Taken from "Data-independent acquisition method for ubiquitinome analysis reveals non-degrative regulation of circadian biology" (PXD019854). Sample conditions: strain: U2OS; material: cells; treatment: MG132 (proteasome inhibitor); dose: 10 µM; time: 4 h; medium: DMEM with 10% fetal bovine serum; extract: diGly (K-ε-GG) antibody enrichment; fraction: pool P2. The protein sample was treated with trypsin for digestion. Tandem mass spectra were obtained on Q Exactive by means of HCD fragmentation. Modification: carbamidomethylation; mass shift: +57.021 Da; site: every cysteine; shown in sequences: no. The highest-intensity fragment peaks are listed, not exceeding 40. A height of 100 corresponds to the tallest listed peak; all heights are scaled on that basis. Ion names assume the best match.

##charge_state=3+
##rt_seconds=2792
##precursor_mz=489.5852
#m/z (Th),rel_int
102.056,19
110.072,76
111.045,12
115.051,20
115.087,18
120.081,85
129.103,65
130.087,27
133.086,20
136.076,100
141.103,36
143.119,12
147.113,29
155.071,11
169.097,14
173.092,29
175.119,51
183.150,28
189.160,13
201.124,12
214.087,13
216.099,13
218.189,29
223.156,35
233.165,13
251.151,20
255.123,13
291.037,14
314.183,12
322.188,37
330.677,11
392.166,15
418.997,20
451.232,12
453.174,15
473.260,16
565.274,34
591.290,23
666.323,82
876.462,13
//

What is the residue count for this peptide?
It has 12 residues.

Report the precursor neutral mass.
The expression (m/z − 1.00728) × 3 evaluates to 1465.734 Da.

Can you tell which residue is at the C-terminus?
It is arginine (R).

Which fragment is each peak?
y_1 +R (175.119); y_2 +F (322.188); y_3 +E (451.232); y_4 +N (565.274); y_5 +T (666.323); y_7 +PI (876.462); b_2 +GG (115.051); b_5 +YK[GG]A (591.290); internal-AP-28 (141.103); internal-AP (169.097); internal-TN (216.099); internal-K[GG]A (314.183); imm. E (102.056); imm. F (120.081); imm. Y (136.076)

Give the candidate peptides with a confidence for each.
GGYK[GG]APITNEFR
How sure: 99%
Other possibilities: nothing close

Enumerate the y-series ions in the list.
y1, y2, y3, y4, y5 and y7.

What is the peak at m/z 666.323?
The peak at m/z 666.323 is the ion y_5, which here means the last 5 residues (TNEFR), charge 1+.

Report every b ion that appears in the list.
b2 and b5.

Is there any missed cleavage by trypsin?
No missed sites.